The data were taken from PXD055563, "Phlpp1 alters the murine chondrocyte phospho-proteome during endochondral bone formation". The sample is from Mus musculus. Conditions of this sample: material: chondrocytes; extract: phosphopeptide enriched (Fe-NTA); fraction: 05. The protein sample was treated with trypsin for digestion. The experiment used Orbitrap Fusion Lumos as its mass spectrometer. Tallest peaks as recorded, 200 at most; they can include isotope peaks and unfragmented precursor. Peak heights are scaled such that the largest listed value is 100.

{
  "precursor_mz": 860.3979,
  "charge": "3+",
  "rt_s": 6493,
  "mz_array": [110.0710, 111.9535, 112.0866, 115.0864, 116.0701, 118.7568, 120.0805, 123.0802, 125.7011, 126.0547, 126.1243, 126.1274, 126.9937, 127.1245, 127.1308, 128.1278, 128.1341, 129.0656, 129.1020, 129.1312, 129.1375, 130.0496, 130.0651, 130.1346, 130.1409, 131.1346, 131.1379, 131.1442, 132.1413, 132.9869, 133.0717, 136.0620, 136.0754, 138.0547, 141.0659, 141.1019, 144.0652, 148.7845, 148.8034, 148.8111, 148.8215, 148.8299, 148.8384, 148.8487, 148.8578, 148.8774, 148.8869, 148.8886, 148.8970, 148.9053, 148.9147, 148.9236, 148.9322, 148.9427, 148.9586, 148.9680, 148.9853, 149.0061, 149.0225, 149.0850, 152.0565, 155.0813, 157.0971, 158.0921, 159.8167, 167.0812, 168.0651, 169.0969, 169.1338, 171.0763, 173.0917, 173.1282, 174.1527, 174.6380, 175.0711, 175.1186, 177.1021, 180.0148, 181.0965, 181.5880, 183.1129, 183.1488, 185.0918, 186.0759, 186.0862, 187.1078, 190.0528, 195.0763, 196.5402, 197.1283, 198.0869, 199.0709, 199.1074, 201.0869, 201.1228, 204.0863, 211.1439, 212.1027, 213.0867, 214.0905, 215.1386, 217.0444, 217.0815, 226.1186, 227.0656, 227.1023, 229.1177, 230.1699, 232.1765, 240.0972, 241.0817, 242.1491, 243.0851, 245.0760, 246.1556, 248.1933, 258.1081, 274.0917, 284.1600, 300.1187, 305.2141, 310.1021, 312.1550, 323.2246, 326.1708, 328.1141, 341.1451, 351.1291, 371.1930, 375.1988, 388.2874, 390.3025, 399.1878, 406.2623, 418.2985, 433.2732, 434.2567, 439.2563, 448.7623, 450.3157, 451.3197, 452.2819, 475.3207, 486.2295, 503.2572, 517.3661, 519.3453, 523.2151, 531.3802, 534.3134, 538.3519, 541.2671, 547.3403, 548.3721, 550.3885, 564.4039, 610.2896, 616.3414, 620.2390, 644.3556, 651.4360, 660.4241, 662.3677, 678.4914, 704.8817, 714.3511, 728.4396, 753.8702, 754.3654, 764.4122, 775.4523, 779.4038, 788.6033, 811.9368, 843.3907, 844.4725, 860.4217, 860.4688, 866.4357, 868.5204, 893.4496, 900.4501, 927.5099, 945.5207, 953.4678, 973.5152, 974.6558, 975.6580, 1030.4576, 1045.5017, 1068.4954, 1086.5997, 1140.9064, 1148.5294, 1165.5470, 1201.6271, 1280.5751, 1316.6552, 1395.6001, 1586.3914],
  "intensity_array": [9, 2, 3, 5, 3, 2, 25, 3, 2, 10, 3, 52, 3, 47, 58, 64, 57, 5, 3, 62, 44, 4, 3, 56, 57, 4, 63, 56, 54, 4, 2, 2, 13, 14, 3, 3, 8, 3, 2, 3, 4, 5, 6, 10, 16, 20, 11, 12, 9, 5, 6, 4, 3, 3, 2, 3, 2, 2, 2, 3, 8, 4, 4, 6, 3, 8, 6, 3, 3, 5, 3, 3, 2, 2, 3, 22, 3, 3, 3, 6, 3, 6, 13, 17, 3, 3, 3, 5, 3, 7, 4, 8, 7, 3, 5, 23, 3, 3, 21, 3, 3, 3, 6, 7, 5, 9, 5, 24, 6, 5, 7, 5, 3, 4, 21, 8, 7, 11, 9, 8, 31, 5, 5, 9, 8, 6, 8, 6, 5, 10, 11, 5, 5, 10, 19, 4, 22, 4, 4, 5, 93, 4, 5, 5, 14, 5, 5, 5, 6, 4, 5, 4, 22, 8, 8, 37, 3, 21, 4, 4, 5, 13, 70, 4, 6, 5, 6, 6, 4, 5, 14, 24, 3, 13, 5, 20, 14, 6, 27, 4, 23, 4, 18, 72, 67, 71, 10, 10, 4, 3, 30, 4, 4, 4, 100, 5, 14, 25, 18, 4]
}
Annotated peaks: 175.1186 y1, 246.1556 y2, 375.1988 y3, 503.2572 y4, 616.3414 y5, 779.4038 y6, 866.4357 y7, 953.4678 y8, 1068.4954 y9, 1165.5470 y10, 1280.5751 y11, 1395.6001 y12, 434.2567 b1, 547.3403 b2, 662.3677 b3, 775.4523 b4, 158.0921 y1-17, 486.2295 y4-17, 1148.5294 y10-17, 644.3556 b3-18, 844.4725 b5-98, 973.5152 b6-98, 1086.5997 b7-98, 1201.6271 b8-98, 1316.6552 b9-98, 406.2623 a1, 519.3453 a2, 173.0917 internal EA-28, 175.0711 internal SS, 185.0918 internal DP-28, 201.0869 internal EA, 201.1228 internal LD-28, 213.0867 internal DP, 229.1177 internal LD, 240.0972 internal QE-18, 242.1491 internal LQ, 258.1081 internal QE, 300.1187 internal PDS, 328.1141 internal DDP, 371.1930 internal LQE, 523.2151 internal LS(ph)EL, 112.0866 Imm-R-17, 136.0754 Imm-Y, 305.2141 intact tag, 126.1243 reporter, 126.1274 reporter, 127.1245 reporter, 127.1308 reporter, 128.1278 reporter, 128.1341 reporter, 129.1312 reporter, 129.1375 reporter, 130.1346 reporter, 130.1409 reporter, 131.1346 reporter, 131.1379 reporter, 131.1442 reporter, 132.1413 reporter, 214.0905 internal DP iso1
Candidate: (tmtpro)-ELDLS(ph)ELDDPDSSYLQEAR
Certainty: confident
Mods: a TMTpro tag on the N-terminus and phosphorylation on S5 | Formula: C100[13C]7H169N24[15N]2O45P | Mass error: +2.7 ppm | Share of listed intensity explained: 58% | Bond coverage: 16 of 18 | Organism: Mus musculus